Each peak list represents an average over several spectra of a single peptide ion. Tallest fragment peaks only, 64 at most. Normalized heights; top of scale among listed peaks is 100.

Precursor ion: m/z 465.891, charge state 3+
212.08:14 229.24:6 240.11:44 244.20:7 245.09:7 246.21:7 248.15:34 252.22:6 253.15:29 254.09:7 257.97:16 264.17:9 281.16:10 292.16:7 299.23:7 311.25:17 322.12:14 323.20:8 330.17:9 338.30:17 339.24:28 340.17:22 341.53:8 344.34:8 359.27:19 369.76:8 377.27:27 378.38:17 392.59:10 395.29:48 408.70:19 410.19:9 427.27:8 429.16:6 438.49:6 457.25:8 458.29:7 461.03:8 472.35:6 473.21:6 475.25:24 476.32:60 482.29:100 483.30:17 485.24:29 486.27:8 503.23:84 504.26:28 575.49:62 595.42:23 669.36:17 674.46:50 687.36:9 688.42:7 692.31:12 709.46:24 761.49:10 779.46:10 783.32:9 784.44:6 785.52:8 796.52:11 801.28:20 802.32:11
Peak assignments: y5 (476.32), y6 (595.42), y7 (709.46), y8 (796.52), b2 (253.15), b4 (503.23), b4²⁺ (252.22), b6 (687.36), b6²⁺ (344.34), b7 (801.28), b8²⁺ (461.03), y8-NH3 (779.46), b3-H2O (322.12), b4-H2O (485.24), b6-H2O (669.36), b7-H2O (783.32), a4 (475.25), b4-H2O 13C (486.27), b7-H2O 13C (784.44), b7 13C (802.32)
Top candidate: HDSYPSNL[+6.0201]SGGQK
Est. probability: 99%
Other candidates: n/a
Mods: a heavy SILAC label on L8; Elemental formula: C52[13C]6H88N18O22; Calculated mass: 1394.6522 Da; Cleavages seen: 6 of 12; Species: Escherichia coli; Order taken from the database: H1-D2, S3-Y4, S9-K13

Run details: The biological material was derived from Escherichia coli. The fragments were produced by HCD. MS2 resolution: low (0.5 m/z tolerance).